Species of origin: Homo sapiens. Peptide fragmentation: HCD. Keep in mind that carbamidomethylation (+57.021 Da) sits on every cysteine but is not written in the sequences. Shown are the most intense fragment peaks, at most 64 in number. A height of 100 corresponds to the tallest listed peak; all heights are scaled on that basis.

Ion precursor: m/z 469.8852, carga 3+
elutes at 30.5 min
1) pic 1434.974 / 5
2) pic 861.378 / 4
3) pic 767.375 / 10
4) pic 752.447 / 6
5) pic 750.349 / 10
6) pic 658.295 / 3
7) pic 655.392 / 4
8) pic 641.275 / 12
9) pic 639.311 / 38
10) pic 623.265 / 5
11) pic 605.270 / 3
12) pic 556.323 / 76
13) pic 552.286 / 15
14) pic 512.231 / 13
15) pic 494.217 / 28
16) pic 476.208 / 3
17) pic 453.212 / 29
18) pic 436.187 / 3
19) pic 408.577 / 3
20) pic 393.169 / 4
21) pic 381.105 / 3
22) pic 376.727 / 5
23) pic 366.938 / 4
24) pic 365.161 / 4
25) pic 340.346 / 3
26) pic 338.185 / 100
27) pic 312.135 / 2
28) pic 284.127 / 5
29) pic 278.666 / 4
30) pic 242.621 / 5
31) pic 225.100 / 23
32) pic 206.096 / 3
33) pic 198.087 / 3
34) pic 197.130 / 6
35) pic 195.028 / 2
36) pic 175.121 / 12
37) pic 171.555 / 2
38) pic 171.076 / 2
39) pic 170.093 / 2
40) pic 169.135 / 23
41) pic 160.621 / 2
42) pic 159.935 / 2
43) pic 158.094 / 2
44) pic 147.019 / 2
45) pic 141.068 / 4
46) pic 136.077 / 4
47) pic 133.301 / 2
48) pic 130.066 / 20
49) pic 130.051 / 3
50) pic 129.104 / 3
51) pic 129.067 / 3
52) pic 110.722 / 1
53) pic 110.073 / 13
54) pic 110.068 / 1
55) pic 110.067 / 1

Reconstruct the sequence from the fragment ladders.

The neutral mass is 1406.634 Da for the 3+ precursor at m/z 469.8852.

y ions: C-terminus first, starting mass water plus a proton (19.018):
y1 175.121: +156.103 = R
y2 338.185: +163.064 = Y
y3 453.212: +115.027 = D
y4 552.286: +99.074 = V
y5 639.311: +87.025 = S
y6 767.375: +128.064 = Q
From the last y ion up to MH+: 640.27 = a gap, not read here

Series: b; read from: N-terminus; start: a proton (1.007):
b2 225.100: +224.093 = a mass that would fit H + S
b4 512.231: +287.131 = a mass that would fit M + R, or T + W
b5 641.275: +129.044 = E

So far the sequence reads [gap 224.093][gap 287.131]EQSVDYR, with masses in place of the unread parts.

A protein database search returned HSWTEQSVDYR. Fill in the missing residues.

HS accounts for the 224.093 gap (calc. 224.091).
WT accounts for the 287.131 gap (calc. 287.127).
The whole peptide comes to 1406.621 Da, against 1406.634 measured.

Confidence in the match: 0.99
Peak annotations: y2 at 338.185, y5 at 639.311, y3 at 453.212, b4-18 at 494.217, b2 at 225.100, y4 at 552.286, imm H at 110.073, b4 at 512.231, y1 at 175.121, b5 at 641.275, y6-17 at 750.349, y6 at 767.375, b5-18 at 623.265, b3-18 at 393.169, imm Y at 136.077, y3-17 at 436.187, b3^2 at 206.096, b5-18^2 at 312.135, y1-17 at 158.094